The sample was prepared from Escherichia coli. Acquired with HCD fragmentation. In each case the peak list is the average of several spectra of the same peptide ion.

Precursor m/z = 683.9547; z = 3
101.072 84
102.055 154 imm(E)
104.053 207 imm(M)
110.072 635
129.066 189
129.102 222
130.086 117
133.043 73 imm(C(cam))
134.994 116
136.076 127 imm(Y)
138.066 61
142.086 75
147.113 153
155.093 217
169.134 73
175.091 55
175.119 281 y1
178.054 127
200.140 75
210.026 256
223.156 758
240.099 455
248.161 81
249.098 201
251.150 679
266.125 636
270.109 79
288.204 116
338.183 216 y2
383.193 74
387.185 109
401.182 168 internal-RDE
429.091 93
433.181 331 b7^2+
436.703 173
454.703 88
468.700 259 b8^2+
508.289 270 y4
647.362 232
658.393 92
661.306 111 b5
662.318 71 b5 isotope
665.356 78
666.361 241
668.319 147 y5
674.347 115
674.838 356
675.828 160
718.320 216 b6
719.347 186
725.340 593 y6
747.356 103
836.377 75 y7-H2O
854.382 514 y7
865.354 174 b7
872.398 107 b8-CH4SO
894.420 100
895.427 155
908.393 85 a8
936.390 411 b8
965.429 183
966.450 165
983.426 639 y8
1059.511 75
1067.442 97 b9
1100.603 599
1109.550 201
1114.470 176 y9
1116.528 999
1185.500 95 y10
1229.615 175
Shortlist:
1. IRDEM[+15.9949]GM[+15.9949]AMEEGC[+57.0215]GIYR, 99%
Mods: oxidation on M5, oxidation on M7 and carbamidomethylation on C13 | Molecular formula: C81H132N24O30S4 | Monoisotopic mass: 2048.8424 Da | Explained intensity: 35% | Cleavages seen: 11 of 16